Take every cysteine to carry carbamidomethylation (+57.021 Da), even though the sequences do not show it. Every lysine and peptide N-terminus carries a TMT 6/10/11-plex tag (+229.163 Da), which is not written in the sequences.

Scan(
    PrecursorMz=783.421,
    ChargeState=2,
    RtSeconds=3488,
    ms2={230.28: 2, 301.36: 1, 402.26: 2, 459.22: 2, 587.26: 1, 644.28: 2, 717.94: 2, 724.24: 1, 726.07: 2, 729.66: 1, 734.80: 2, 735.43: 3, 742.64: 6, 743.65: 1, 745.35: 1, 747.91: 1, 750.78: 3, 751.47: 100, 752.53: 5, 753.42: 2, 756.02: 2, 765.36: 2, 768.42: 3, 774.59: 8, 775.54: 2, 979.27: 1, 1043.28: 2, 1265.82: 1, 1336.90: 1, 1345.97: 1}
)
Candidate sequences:
1) ATGQGGVNEM(ox)K, probability 90%
Elemental formula: C59[13C]8H114N16[15N]2O22S
Share of listed intensity explained: 8%
Bonds covered: 3 of 10
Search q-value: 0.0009
Source protein: Actin binding protein (PAPYR_10646, A0ABQ8U8B9)
Position in protein: 49-59
Measured neutral mass: 1564.827 Da
Stretches of unproven order: A1-G3, G6-K11
Fragment ions: 459.22 (b3), 587.26 (b4), 644.28 (b5), 774.59 (precursor-H2O++)

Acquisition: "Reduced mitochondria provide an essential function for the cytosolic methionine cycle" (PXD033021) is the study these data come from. Sample: Paratrimastix pyriformis. Sample details: material: cells; tmt channels: differential centrifugation subcellular fractions (LOPIT). Cleavage enzyme: trypsin. Mass spectrometer: Orbitrap Fusion. Fragmentation method: CID. Expect fragment mass errors of up to 0.5 m/z.